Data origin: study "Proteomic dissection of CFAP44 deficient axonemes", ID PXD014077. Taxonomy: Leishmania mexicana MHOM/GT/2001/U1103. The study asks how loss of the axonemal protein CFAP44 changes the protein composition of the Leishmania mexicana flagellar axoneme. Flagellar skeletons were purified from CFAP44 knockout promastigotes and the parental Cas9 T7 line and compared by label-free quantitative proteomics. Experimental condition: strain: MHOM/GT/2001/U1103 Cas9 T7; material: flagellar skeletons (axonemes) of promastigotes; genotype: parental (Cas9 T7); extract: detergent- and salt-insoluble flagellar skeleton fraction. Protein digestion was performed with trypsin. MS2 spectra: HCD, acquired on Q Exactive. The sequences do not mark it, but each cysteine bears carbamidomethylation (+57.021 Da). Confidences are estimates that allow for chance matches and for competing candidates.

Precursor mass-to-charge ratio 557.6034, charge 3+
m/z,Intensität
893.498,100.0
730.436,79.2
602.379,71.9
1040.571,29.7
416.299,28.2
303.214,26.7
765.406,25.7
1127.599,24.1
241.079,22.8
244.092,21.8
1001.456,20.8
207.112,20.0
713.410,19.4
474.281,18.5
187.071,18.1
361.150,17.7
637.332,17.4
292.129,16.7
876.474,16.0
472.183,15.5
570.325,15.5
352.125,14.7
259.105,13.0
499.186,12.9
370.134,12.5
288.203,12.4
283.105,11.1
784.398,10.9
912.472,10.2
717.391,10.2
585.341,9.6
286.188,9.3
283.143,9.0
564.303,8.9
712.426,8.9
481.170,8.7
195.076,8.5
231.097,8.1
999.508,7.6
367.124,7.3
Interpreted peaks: 303.214 -> y2 +RK, 416.299 -> y3 +L, 602.379 -> y4 +W, 730.436 -> y5 +Q, 893.498 -> y6 +Y, 1040.571 -> y7 +F, 1127.599 -> y8 +S, 564.303 -> y8 2+, 244.092 -> b3 +GGE, 286.188 -> y2-NH3, 713.410 -> y5-NH3, 876.474 -> y6-NH3, 187.071 -> int. GE, 259.105 -> int. GNS, 292.129 -> int. YQ
Putative peptide: GGEEGNSFYQWLRK
ID confidence: 99%
Not ruled out: n/a
Theoretical neutral mass: 1669.7849 Da | Share of listed intensity explained: 59% | Bonds covered: 8 of 13 | Protein match: Uncharacterized protein (LMXM_31_3010, E9B384) | Position in protein: 568-581 | Protein's organism: Leishmania mexicana